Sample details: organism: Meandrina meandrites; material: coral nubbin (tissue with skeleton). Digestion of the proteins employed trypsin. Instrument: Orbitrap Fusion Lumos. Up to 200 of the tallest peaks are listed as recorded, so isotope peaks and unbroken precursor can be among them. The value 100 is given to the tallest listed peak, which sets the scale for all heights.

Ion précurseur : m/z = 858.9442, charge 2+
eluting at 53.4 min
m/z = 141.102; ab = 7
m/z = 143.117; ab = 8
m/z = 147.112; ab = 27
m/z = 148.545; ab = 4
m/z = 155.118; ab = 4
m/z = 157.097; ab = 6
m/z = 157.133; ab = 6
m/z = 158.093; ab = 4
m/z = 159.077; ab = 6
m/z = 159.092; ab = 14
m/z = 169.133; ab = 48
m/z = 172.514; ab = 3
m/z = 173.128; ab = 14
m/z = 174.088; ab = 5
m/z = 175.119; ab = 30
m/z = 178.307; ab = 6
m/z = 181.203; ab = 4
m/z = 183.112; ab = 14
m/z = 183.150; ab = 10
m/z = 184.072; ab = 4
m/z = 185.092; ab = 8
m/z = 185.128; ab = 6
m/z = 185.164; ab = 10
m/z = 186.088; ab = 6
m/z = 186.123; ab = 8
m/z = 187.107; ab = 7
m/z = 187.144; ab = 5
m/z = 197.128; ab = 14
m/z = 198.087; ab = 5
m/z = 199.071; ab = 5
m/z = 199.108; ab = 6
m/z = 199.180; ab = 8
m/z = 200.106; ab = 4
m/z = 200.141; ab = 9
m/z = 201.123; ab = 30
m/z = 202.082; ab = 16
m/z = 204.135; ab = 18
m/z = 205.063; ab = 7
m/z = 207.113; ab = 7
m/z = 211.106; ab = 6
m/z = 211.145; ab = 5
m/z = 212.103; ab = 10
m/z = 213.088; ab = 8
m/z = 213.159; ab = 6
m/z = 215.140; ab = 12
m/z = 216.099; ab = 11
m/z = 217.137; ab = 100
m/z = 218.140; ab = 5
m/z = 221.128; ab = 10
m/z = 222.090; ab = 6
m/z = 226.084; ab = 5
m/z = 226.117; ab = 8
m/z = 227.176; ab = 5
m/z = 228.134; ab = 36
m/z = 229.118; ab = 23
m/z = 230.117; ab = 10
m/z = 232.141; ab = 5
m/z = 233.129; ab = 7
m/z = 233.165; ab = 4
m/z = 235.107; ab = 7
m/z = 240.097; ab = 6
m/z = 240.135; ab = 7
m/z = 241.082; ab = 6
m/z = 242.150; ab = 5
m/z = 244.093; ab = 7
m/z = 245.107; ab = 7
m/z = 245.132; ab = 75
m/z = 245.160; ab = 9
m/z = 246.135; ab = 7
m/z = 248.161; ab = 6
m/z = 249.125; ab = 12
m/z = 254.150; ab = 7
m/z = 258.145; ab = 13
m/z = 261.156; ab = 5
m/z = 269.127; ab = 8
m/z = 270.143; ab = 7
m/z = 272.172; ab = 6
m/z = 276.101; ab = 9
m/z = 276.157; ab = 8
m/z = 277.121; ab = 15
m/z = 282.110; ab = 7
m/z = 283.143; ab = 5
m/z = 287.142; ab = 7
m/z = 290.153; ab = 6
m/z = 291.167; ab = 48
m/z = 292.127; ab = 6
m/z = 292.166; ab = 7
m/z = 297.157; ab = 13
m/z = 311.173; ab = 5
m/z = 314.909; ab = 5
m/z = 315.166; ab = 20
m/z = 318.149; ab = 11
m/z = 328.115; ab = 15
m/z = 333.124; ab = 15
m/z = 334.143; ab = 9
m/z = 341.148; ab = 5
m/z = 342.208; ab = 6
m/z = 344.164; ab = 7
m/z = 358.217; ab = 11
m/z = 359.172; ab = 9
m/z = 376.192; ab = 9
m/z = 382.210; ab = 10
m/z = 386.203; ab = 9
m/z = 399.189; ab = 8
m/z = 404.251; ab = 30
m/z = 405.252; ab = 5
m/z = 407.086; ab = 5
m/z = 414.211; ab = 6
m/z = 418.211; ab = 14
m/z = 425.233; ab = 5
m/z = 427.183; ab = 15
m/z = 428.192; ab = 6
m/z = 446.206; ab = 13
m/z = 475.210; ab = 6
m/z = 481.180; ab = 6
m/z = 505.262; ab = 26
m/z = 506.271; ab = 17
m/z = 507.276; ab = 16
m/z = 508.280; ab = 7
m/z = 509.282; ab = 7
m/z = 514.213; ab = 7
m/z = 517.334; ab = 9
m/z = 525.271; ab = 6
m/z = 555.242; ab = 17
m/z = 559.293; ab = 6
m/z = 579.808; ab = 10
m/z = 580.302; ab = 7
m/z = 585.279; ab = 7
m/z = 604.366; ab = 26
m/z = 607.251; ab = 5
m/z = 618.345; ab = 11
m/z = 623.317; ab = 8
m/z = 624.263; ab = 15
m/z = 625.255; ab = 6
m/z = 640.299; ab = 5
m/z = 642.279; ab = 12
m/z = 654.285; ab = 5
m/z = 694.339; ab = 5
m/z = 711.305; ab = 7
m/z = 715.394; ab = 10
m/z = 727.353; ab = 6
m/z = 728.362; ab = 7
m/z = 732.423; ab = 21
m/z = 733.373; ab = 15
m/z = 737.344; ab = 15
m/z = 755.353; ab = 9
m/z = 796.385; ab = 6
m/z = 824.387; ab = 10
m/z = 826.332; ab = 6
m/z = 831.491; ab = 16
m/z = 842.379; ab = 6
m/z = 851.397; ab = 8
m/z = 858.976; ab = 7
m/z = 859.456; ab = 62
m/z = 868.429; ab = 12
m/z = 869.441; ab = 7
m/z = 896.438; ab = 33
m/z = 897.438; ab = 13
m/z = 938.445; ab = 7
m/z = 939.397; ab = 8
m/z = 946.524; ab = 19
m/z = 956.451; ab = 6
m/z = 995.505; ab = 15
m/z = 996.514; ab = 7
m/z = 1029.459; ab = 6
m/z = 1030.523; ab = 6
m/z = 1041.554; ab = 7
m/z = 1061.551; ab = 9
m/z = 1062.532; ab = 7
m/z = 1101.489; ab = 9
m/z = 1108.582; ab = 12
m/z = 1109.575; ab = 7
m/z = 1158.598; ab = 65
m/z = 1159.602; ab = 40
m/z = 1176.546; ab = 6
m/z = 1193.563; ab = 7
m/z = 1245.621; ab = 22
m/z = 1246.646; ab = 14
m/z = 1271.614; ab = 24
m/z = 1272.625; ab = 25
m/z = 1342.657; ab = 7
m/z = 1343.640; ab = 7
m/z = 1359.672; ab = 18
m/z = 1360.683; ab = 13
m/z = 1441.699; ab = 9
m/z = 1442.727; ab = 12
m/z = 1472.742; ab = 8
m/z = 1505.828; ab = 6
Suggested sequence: IMLNSPDDVQSIISGK - confident, 99%
PTMs: none; Formula: C73H125N19O26S; Theoretical neutral mass: 1715.8764 Da; Precursor neutral mass: 1715.874 Da
Fragment matches: y1 (147.11); y2-H2O (186.12); y2-NH3 (187.11); y2 (204.14); a2 (217.14); a2 iso1 (218.14); int ISG-H2O (240.14); b2 (245.13); b2 iso1 (246.14); int ISG (258.15); y3 (291.17); int LNS-H2O (297.16); int LNS (315.17); int PDD (328.12); b3 (358.22); int MLN (359.17); y4 (404.25); y4 iso1 (405.25); int PDDV (427.18); int MLNS (446.21); y5 (517.33); int PDDVQ (555.24); b5 (559.29); y11++ (579.81); y6 (604.37); y12++ (623.32); y7-NH3 (715.39); y14-NH3++ (728.36); y7 (732.42); y8 (831.49); y9 (946.52); y10 (1061.55); y11 (1158.60); y11 iso1 (1159.60); y12 (1245.62); y13-NH3 (1342.66); y13 (1359.67); y13 iso1 (1360.68); y14 (1472.74)